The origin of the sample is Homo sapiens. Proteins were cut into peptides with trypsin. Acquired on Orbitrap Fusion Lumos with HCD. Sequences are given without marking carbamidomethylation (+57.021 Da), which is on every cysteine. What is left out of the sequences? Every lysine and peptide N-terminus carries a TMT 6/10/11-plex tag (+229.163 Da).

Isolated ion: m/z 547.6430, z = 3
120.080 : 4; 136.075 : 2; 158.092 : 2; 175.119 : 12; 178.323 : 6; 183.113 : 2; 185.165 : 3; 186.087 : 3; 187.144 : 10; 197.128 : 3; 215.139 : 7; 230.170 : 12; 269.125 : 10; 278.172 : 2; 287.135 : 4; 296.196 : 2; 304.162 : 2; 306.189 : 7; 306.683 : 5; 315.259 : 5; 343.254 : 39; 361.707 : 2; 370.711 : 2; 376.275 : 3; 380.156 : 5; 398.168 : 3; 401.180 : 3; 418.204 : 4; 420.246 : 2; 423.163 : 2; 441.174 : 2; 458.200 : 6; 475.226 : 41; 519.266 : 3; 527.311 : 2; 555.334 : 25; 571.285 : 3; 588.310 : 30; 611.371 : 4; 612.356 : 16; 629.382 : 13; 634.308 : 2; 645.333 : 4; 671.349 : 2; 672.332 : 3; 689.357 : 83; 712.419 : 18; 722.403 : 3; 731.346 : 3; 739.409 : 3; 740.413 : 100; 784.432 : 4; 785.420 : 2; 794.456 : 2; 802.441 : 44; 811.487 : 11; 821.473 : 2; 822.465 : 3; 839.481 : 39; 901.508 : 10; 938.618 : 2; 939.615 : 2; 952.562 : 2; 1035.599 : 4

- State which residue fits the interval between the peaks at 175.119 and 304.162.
  A gap of 129.043 fits glutamate (E), residue mass 129.043.

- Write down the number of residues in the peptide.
  It contains 13 residues.

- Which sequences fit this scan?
  LPDGQVITIGNER (confidence 99%)

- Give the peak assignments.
  158.092 is y1-NH3; 175.119 is y1; 186.087 is int(GQ); 187.144 is int(IT-CO); 197.128 is int(IT-H2O); 215.139 is int(IT); 230.170 is cleaved tag; 287.135 is y2-NH3; 304.162 is y2; 315.259 is a1; 343.254 is b1; 398.168 is int(PDGQ); 401.180 is y3-NH3; 418.204 is y3; 458.200 is y4-NH3; 475.226 is y4; 555.334 is b3; 571.285 is y5-NH3; 588.310 is y5; 612.356 is b4; 671.349 is y6-H2O; 672.332 is y6-NH3; 689.357 is y6; 712.419 is a5; 722.403 is b5-H2O; 740.413 is b5; 784.432 is y7-H2O; 785.420 is y7-NH3; 802.441 is y7; 811.487 is a6; 821.473 is b6-H2O; 839.481 is b6; 901.508 is y8; 952.562 is b7; 1035.599 is b8-H2O

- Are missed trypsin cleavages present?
  There are none.

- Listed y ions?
  y1, y2, y3, y4, y5, y6, y7 and y8.

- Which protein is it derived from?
  Actin, cytoplasmic 2 (ACTG1, P63261), residues 242 to 254; number of other genes with the same peptide: 9.

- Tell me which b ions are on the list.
  b1, b3, b4, b5, b6 and b7.